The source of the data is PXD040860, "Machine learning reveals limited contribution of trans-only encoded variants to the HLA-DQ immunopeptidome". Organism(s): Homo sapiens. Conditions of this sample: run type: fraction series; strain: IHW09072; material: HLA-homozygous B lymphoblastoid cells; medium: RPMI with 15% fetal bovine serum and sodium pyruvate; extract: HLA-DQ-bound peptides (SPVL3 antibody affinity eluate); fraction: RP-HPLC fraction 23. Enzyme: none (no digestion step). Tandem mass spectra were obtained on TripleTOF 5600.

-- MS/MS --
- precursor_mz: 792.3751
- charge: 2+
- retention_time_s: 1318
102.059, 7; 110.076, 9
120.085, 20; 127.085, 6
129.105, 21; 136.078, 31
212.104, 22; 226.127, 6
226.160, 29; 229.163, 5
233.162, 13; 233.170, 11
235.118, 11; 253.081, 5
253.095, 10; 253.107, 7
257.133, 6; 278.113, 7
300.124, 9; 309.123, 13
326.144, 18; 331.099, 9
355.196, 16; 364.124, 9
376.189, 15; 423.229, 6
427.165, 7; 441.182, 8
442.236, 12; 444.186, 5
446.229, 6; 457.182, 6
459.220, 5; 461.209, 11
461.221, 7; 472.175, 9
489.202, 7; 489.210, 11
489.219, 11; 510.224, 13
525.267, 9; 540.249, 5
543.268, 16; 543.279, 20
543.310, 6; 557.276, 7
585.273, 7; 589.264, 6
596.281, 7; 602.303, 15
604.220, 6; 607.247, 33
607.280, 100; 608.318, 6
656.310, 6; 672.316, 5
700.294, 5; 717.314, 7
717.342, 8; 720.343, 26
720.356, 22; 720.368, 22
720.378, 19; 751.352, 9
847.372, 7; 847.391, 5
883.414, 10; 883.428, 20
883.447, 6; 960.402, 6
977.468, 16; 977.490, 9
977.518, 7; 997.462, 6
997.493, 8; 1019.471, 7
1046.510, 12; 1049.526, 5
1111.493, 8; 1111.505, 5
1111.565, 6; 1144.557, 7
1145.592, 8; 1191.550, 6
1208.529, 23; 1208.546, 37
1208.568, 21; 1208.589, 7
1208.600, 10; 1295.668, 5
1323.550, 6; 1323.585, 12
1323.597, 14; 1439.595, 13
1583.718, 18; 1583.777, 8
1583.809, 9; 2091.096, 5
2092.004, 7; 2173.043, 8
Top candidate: IFDPNNYLPKESM(ox)
Match probability: 99%
Competing matches: n/a
Modified residues: oxidation on M13
Error: +1.2 ppm
Backbone bonds with an ion: 9 of 12
From protein: Apolipoprotein B-100 (APOB, P04114)
Protein positions: 660-672
Species: Homo sapiens
Precursor neutral mass: 1582.736 Da
Assigned peaks: y2 = 253.081 | y4 = 510.224 | y5 = 607.280 | y6 = 720.356 | y7 = 883.428 | y8 = 997.462 | y9 = 1111.505 | y10 = 1208.568 | y11 = 1323.585 | b3 = 376.189 | b8 = 977.468 | y3-H2O = 364.124 | y5-CH4SO = 543.279 | y5-H2O = 589.264 | y10-CH4SO = 1144.557 | y10-NH3 = 1191.550 | y10-NH3++ = 596.281 | b7-NH3 = 847.372 | a2 = 233.162 | PNN internal = 326.144 | PKE internal = 355.196 | PNNY internal = 489.210 | immonium Y = 136.078